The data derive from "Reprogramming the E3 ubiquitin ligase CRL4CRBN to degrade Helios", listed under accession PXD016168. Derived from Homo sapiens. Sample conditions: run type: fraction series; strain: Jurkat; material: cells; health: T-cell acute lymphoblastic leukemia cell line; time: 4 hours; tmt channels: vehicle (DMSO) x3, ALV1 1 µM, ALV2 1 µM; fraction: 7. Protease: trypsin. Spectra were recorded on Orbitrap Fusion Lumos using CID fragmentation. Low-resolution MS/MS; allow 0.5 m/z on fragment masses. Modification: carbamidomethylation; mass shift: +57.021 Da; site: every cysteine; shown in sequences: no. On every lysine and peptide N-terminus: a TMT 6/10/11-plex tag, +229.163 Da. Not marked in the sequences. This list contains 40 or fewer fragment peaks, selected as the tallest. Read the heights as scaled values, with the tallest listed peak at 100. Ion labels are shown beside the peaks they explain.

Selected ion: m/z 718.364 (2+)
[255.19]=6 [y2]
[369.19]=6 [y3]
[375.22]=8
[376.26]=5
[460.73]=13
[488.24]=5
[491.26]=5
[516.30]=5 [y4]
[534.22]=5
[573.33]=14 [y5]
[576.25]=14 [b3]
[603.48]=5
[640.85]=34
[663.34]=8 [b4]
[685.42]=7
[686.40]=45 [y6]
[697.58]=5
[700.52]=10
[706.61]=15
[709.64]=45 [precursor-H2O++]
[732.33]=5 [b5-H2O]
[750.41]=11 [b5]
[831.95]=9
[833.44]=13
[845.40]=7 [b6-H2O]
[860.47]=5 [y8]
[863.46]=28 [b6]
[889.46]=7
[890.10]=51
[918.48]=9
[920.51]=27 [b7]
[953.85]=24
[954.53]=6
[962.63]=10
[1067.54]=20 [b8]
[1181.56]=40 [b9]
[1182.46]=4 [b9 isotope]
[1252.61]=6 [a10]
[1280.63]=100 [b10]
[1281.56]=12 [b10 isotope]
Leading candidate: CSVSSLGFNVH - high
Modified residues: only the fixed ones
Chemical formula: C59[13C]4H99N16[15N]O19S
Bond coverage: 8 of 10
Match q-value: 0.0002
Protein match: DNA repair protein RAD50 (RAD50, Q92878)
Residues: 1302-1312
Species: Homo sapiens